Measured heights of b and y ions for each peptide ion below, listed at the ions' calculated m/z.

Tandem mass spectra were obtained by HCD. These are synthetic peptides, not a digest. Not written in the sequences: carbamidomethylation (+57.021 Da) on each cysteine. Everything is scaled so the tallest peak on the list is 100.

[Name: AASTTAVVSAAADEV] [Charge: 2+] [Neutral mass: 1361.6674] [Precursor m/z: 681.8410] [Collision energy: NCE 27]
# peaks
(118.0863, 48) = y1
(143.0815, 27) = b2
(230.1135, 29) = b3
(247.1288, 26) = y2
(362.1558, 39) = y3
(503.2460, 56) = b6
(602.3144, 100) = b7
(662.2991, 90) = y7
(701.3828, 53) = b8
(761.3676, 67) = y8
(859.4520, 26) = b10
(860.4360, 33) = y9
(930.4891, 43) = b11
(1116.5531, 32) = b13

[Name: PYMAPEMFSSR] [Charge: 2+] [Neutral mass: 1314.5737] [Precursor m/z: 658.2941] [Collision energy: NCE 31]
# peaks
(175.1190, 8) = y1
(261.1234, 100) = b2
(262.1510, 2) = y2
(349.1830, 2) = y3
(392.1638, 41) = b3
(427.1973, 5) = y7 2+
(463.2010, 16) = b4
(496.2514, 2) = y4
(627.2919, 11) = y5
(756.3345, 3) = y6
(853.3873, 75) = y7
(924.4244, 29) = y8
(1055.4648, 21) = y9

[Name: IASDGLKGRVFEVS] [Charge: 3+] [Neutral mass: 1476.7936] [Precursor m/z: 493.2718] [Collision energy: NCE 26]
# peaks
(106.0499, 11) = y1
(185.1284, 14) = b2
(205.1183, 4) = y2
(272.1605, 1) = b3
(334.1609, 1) = y3
(387.1874, 1) = b4
(444.2089, 1) = b5
(449.7589, 1) = b9 2+
(461.2613, 1) = y8 2+
(499.2931, 1) = b10 2+
(517.8033, 1) = y9 2+
(546.3140, 7) = y10 2+
(557.2930, 1) = b6
(572.8273, 1) = b11 2+
(603.8275, 3) = y11 2+
(637.3486, 31) = b12 2+
(647.3435, 71) = y12 2+
(682.8621, 100) = y13 2+
(686.8828, 19) = b13 2+
(793.4203, 2) = y7
(921.5153, 1) = y8
(1091.6207, 1) = y10
(1273.6899, 1) = b12

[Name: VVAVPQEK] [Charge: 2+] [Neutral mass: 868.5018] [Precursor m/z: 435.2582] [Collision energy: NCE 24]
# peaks
(147.1128, 9) = y1
(199.1441, 44) = b2
(270.1812, 16) = b3
(369.2496, 4) = b4
(385.7240, 6) = y7 2+
(501.2667, 44) = y4
(600.3351, 9) = y5
(671.3723, 100) = y6
(770.4407, 8) = y7

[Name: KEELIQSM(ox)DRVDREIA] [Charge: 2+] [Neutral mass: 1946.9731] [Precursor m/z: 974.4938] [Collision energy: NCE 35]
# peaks
(258.1448, 11) = b2
(387.1874, 15) = b3
(487.2567, 7) = y8 2+
(488.2827, 100) = y4
(500.2715, 21) = b4
(603.3097, 11) = y5
(613.3555, 29) = b5
(702.3781, 7) = y6
(741.4141, 14) = b6
(828.4462, 15) = b7
(845.9250, 7) = y14 2+
(858.4792, 40) = y7
(910.4464, 7) = y15 2+
(975.4816, 95) = b8
(1090.5085, 5) = b9

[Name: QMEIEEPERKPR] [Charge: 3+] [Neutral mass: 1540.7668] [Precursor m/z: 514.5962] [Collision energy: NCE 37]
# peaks
(175.1190, 13) = y1
(260.1064, 2) = b2
(272.1717, 12) = y2
(278.6875, 20) = y4 2+
(343.2088, 2) = y5 2+
(389.1489, 3) = b3
(391.7352, 92) = y6 2+
(400.2667, 10) = y3
(456.2565, 51) = y7 2+
(520.7778, 97) = y8 2+
(556.3678, 2) = y4
(577.3198, 78) = y9 2+
(641.8411, 100) = y10 2+
(684.3348, 2) = b11 2+
(707.3614, 19) = y11 2+
(782.4631, 4) = y6
(1040.5483, 1) = y8

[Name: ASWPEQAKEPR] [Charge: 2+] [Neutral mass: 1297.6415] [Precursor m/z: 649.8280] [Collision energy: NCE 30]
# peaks
(159.0764, 3) = b2
(175.1190, 7) = y1
(272.1717, 56) = y2
(345.1557, 1) = b3
(364.7061, 3) = y6 2+
(401.2143, 5) = y3
(429.2274, 3) = y7 2+
(477.7538, 100) = y8 2+
(529.3093, 6) = y4
(570.7935, 25) = y9 2+
(600.3464, 9) = y5
(614.3094, 5) = y10 2+
(728.4050, 13) = y6
(770.3468, 1) = b7
(857.4476, 11) = y7
(954.5003, 89) = y8
(1027.4844, 8) = b9
(1140.5796, 1) = y9

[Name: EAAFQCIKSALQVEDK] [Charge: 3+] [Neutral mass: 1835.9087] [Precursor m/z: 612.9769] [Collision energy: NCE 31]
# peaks
(147.1128, 20) = y1
(201.0870, 21) = b2
(262.1397, 40) = y2
(272.1241, 6) = b3
(366.2003, 4) = y6 2+
(391.1823, 19) = y3
(490.2508, 34) = y4
(509.2824, 30) = y9 2+
(565.8244, 9) = y10 2+
(618.3093, 29) = y5
(645.8397, 100) = y11 2+
(709.8690, 76) = y12 2+
(731.3934, 33) = y6
(783.4033, 85) = y13 2+
(802.4305, 22) = y7
(818.9218, 90) = y14 2+
(854.4404, 16) = y15 2+
(889.4625, 53) = y8
(1017.5575, 36) = y9
(1130.6416, 11) = y10
(1290.6722, 7) = y11